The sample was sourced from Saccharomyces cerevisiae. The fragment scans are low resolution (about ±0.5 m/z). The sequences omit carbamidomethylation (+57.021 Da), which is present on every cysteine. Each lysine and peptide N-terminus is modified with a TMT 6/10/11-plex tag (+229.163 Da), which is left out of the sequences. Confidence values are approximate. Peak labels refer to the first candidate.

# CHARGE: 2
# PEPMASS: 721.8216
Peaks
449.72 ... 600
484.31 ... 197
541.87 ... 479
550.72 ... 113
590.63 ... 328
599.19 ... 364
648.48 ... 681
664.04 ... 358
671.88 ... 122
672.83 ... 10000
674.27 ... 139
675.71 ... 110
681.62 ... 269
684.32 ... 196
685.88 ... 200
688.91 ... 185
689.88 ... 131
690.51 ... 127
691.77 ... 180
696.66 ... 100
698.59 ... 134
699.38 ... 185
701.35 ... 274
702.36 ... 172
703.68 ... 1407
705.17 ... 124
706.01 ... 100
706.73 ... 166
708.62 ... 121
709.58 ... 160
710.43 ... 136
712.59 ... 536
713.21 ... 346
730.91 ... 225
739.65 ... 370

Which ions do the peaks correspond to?
b9-H3PO4++ 541.87 | prec-H3PO4++ 672.83

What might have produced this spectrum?
- GRGALVDS[Phospho]DDE [0.98]